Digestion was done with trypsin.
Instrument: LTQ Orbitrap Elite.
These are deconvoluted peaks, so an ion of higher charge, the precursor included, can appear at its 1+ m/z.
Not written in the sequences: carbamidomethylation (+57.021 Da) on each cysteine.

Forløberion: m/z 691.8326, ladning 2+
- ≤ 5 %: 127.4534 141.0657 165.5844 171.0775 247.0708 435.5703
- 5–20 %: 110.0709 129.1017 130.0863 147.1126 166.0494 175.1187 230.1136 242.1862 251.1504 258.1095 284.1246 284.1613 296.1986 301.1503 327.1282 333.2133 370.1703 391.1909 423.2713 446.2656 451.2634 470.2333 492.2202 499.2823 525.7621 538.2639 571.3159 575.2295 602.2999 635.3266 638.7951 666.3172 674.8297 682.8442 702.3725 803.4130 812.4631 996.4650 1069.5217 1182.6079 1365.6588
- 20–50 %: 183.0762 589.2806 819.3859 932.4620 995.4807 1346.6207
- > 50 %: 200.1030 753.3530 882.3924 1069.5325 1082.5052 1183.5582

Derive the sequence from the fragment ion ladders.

At charge 2+, a precursor m/z of 691.8326 gives a neutral mass of 1381.651 Da.

y series, reading in from the C-terminus, initial value water plus a proton (19.018):
y1 175.1187: +156.1009 = R
y3 391.1909: +216.0722 = maybe D + T, or E + S; order not shown
y4 538.2639: +147.0730 = F
y5 666.3172: +128.0533 = Q
y6 753.3530: +87.0358 = S
y7 882.3924: +129.0394 = E
y8 995.4807: +113.0883 = L/I
y9 1082.5052: +87.0245 = S
y10 1183.5582: +101.0530 = T
The last y ion falls 199.10 short of MH+, which corresponds to maybe A + Q; order not shown

Series: b; read from: N-terminus; start: a proton (1.007):
b2 200.1030: +199.0957 = maybe A + Q; order not shown
b3 301.1503: +101.0473 = T

These singly charged ions give only part of the sequence: <gap 199.0957>TSLESQF<gap 216.0722>R. L = Leu or Ile.

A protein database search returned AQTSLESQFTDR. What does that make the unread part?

199.0957: AQ, 199.096 by calculation
216.0722: TD, 216.075 by calculation
The whole peptide comes to 1381.647 Da, against 1381.651 measured.

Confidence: 0.99
Interpreted peaks:
mz,ion
1183.5582,y10
200.1030,b2
1082.5052,y9
882.3924,y7
753.3530,y6
183.0762,b2-17
995.4807,y8
175.1187,y1
538.2639,y4
301.1503,b3
391.1909,y3
666.3172,y5
370.1703,b4-18
230.1136,internal QT
284.1246,b3-17